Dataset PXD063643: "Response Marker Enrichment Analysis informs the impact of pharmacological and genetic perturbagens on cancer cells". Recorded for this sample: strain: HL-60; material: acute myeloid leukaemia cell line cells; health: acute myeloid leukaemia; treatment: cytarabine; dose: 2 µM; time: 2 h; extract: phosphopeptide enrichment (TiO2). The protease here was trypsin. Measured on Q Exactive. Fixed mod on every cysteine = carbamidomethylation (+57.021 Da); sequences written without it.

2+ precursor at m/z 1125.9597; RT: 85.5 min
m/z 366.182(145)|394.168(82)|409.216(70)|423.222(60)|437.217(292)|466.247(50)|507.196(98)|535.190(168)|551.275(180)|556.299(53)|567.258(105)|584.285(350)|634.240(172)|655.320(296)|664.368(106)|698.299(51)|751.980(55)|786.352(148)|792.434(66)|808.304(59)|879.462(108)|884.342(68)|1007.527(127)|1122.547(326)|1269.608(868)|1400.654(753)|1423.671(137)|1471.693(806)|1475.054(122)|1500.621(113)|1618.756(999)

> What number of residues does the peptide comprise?
18 residues.

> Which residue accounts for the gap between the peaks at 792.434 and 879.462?
The gap equals 87.028 and corresponds to serine (S), which has a residue mass of 87.032.

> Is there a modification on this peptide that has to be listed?
Yes, the following: phosphorylation on T2 and phosphorylation on S3.

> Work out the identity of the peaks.
y3 (423.222); y4 (551.275); y5 (664.368); y6 (792.434); y7 (879.462); y8 (1007.527); y9 (1122.547); y10 (1269.608); y11 (1400.654); y12 (1471.693); y13 (1618.756); b5-H3PO4 (535.190); b8-H3PO4 (884.342)

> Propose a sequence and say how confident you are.
AT(ph)S(ph)NVFAMFDQSQIQEFK (99%)

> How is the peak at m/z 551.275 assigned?
The peak at m/z 551.275 comes from y4, that is, the last 4 residues (QEFK), charge 1+.

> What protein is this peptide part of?
Myosin regulatory light polypeptide 9 (MYL9, P24844), residues 18 to 35; the same sequence is also encoded elsewhere (other genes: 2).

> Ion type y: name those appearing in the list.
y3, y4, y5, y6, y7, y8, y9, y10, y11, y12 and y13.

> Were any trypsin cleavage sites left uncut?
Zero missed sites.